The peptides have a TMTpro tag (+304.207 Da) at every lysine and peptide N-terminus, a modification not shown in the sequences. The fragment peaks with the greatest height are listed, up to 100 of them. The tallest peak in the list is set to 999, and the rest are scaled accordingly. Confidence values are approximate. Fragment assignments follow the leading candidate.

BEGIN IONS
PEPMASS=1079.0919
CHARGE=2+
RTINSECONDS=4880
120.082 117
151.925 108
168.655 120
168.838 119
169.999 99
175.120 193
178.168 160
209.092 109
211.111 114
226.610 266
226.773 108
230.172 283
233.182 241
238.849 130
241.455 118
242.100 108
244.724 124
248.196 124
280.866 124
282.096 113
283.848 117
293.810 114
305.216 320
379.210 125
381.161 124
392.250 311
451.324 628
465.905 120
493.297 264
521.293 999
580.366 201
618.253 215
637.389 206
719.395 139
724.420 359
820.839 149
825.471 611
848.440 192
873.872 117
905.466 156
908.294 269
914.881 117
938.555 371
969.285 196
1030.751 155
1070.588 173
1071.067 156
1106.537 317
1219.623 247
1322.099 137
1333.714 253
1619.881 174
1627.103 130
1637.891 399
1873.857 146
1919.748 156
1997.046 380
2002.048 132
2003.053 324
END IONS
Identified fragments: 305.22 tag ion, 392.25 b1, 451.32 y1, 493.30 a2, 521.29 b2, 580.37 y2, 637.39 y3, 719.40 b4, 724.42 y4, 825.47 y5, 848.44 b5, 905.47 b6, 938.56 y6, 1106.54 b8, 1219.62 b9
Peptide: SEPTEGSNLLTSGEK, 99%
PTMs: only the fixed ones; Elemental formula: C79[13C]14H155N19[15N]4O34; Explained intensity: 42%; Source protein: Sodium/hydrogen exchanger 9B2 (Slc9b2, Q5BKR2); Location: 43-57; Species: Mus musculus; Order taken from the database: P3-T4, S7-N8

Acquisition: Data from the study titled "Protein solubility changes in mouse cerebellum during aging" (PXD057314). Sample origin: Mus musculus. The sample: run type: fraction series; material: cerebellum; fraction: 54. Digestion of the proteins employed trypsin. The mass spectrometer used was Orbitrap Exploris 480, with HCD as the fragmentation method.